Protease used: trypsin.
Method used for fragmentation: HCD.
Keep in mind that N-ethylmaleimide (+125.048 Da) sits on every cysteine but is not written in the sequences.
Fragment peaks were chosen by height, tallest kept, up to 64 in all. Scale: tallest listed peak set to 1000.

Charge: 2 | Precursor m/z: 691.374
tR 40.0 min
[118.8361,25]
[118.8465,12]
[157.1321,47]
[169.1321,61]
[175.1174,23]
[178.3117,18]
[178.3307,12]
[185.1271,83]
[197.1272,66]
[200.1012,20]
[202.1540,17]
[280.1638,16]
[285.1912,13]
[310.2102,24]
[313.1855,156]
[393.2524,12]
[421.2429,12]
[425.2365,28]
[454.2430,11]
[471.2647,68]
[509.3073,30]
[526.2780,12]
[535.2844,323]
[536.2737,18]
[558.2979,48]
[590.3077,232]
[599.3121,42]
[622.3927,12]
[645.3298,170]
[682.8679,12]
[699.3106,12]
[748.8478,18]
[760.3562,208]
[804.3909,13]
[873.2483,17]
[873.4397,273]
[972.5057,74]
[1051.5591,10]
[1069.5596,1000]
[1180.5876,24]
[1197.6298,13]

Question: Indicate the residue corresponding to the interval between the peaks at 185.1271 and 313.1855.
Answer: The gap is 128.0584, which matches glutamine (Q), residue mass 128.0586.

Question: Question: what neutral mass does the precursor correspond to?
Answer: 1380.733 Da, i.e. (m/z − 1.00728) × 2.

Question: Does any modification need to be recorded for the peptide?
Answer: No, none.

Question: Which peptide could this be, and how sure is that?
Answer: IAQPVLDSSPAQR 0.99

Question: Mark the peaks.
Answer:
| m/z | ion |
|---|---|
| 175.1174 | y1 |
| 471.2647 | y4 |
| 558.2979 | y5 |
| 645.3298 | y6 |
| 760.3562 | y7 |
| 873.4397 | y8 |
| 972.5057 | y9 |
| 1069.5596 | y10 |
| 535.2844 | y10^2+ |
| 1197.6298 | y11 |
| 599.3121 | y11^2+ |
| 185.1271 | b2 |
| 313.1855 | b3 |
| 509.3073 | b5 |
| 622.3927 | b6 |
| 454.2430 | y4-NH3 |
| 1051.5591 | y10-H2O |
| 526.2780 | y10-H2O^2+ |
| 1180.5876 | y11-NH3 |
| 590.3077 | y11-H2O^2+ |
| 157.1321 | a2 |
| 285.1912 | a3 |
| 169.1321 | int PV-CO |
| 197.1272 | int PV |
| 200.1012 | int AQ |
| 310.2102 | int PVL |
| 425.2365 | int PVLD |

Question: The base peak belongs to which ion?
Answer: What appears at m/z 1069.5596 is y10, namely the last 10 residues (PVLDSSPAQR), charge 1+.

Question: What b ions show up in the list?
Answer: b2, b3, b5 and b6.

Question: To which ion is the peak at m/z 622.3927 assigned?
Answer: m/z 622.3927 is due to b6, that is, the first 6 residues (IAQPVL), charge 1+.

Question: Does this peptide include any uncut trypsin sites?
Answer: The peptide contains none.